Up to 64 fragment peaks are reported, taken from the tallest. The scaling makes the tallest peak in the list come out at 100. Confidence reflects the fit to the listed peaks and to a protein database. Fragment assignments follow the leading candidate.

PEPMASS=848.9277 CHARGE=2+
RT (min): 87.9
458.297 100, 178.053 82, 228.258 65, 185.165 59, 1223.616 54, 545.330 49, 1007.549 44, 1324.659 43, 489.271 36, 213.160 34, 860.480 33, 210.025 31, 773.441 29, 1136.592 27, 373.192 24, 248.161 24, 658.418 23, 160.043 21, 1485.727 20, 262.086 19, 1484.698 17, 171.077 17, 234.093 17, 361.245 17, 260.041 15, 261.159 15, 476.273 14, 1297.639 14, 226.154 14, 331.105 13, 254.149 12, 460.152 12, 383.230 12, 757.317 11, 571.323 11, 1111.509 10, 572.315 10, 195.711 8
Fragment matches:
248.161	y2 +TK
361.245	y3 +L
458.297	y4 +P
545.330	y5 +S
658.418	y6 +I
773.441	y7 +D
860.480	y8 +S
1007.549	y9 +F
1136.592	y10 +E
1223.616	y11 +S
1324.659	y12 +T
1484.698	y13 +C[+57.0215]
213.160	b2 +VL
373.192	b3 +C[+57.0215]
185.165	a2
234.093	int. C[+57.0215]T-CO
262.086	int. C[+57.0215]T
Candidate: VLC[+57.0215]TSEFSDISPLTK, probability 99%
PTMs: carbamidomethylation on C3
Formula: C74H121N17O26S
Monoisotopic mass: 1695.8389 Da
Error: +1.1 ppm
Cleavages seen: 12 of 14
Neutral mass: 1695.841 Da
Order taken from the database: V1-L2, T14-K15

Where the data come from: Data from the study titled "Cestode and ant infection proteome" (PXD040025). The sample is from Temnothorax nylanderi. Haemolymph in ammonium bicarbonate, reduced (DTT), alkylated (iodoacetamide), LysC/trypsin digested, C18 StageTip; nanoLC 50 cm C18, 90 min gradient, Orbitrap Exploris 480 Top20 DDA with HCD. Digestion: trypsin. The method of fragmentation was HCD.